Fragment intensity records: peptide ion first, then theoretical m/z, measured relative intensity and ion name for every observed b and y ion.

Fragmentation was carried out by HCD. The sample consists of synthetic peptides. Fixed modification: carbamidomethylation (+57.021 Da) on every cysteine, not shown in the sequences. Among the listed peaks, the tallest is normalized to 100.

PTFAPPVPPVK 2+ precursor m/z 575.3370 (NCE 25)
147.113	2 y1
199.108	25 b2
343.234	2 y3
346.176	18 b3
367.234	12 y7 2+
402.753	1 y8 2+
417.213	40 b4
440.287	28 y4
476.287	1 y9 2+
514.266	4 b5
526.811	1 y10 2+
539.355	1 y5
611.319	1 b6
636.408	6 y6
710.387	14 b7
733.461	100 y7
804.498	20 y8
807.440	1 b8
951.566	39 y9
1003.561	2 b10
1052.614	13 y10

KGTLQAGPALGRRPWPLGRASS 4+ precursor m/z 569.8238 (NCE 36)
106.050	4 y1
186.124	6 b2
193.082	2 y2
264.661	2 b5 2+
287.171	2 b3
300.179	1 b6 2+
328.690	1 b7 2+
344.193	2 y7 2+
400.255	3 b4
436.262	1 b13 3+
447.250	1 y12 3+
477.242	2 y5
485.759	1 y9 2+
528.314	2 b5
530.639	1 b15 3+
540.974	2 y15 3+
559.981	9 y16 3+
563.809	2 y10 2+
575.838	1 b12 2+
583.660	18 y17 3+
619.692	1 b18 3+
626.347	27 y18 3+
653.889	1 b13 2+
656.373	3 b7
664.041	19 y19 3+
670.371	2 y12 2+
687.378	8 y7
697.724	25 y20 3+
716.731	100 y21 3+
726.913	1 y13 2+
753.425	1 b8
762.431	1 y14 2+
810.958	1 y15 2+
824.462	1 b9
839.468	2 y16 2+
874.987	2 y17 2+
939.016	1 y18 2+
970.510	2 y9

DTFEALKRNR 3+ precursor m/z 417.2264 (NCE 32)
175.119	5 y1
217.082	7 b2
223.135	1 y3 2+
287.183	2 y4 2+
289.162	2 y2
343.725	4 y5 2+
379.243	33 y6 2+
443.764	60 y7 2+
445.263	1 y3
517.299	100 y8 2+
567.823	6 y9 2+
686.442	1 y5
757.479	1 y6
886.522	1 y7